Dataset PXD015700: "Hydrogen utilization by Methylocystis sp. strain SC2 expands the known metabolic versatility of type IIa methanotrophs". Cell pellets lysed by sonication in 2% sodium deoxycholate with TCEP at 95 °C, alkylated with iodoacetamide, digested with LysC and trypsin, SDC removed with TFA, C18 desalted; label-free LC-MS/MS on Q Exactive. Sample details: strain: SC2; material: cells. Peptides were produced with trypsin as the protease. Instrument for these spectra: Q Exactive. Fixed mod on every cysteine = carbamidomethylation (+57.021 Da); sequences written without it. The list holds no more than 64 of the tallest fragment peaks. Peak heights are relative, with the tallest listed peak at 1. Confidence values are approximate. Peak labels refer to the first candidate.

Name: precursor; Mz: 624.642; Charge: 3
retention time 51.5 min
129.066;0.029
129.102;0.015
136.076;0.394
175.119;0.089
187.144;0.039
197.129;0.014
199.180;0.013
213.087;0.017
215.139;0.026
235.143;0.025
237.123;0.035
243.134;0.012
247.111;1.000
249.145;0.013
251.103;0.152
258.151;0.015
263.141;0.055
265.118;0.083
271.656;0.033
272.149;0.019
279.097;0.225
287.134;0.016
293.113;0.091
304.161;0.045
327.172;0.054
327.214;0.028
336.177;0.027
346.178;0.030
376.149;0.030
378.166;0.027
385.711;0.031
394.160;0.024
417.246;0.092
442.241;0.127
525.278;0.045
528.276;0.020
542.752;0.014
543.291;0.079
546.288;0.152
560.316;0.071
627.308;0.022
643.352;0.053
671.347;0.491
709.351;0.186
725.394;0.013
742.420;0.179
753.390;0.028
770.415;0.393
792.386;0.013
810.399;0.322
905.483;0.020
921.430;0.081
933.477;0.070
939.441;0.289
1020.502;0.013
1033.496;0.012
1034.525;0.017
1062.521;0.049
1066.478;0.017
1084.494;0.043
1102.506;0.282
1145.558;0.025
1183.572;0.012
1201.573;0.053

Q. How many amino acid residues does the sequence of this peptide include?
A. Peptide length = 15 residues.

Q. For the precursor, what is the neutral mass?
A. M = (m/z − 1.00728) × 3 = 1870.904 Da.

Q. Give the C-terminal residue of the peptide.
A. Arginine (R)

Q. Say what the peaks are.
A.
671.347 b6
136.076 Imm-Y
770.415 b7
810.399 y6
939.441 y7
1102.506 y8
709.351 y5
742.420 a7
546.288 y4
442.241 b4
417.246 y3
293.113 YE internal
175.119 y1
265.118 TY internal
921.430 y7-H2O
543.291 b5
933.477 b8
263.141 b5-H2O++
327.172 b6-H2O++
1201.573 y9
643.352 a6
1062.521 b9
304.161 y2
525.278 b5-H2O
1084.494 y8-H2O
237.123 TY-CO internal
385.711 b7++
346.178 y5-H2O++
376.149 YET-H2O internal
327.214 b3
753.390 b7-NH3
336.177 b6++
215.139 EI-CO internal
1145.558 b10-H2O
394.160 YET internal
528.276 y4-H2O
905.483 a8
272.149 b5++
1034.525 a9
287.134 y2-NH3
542.752 y8-H2O++
792.386 y6-H2O
1183.572 y9-H2O
243.134 EI internal

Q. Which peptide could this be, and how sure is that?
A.
#1 RAVDTQVYETYEIER (0.99)

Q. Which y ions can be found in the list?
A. y1, y2, y3, y4, y5, y6, y7, y8 and y9.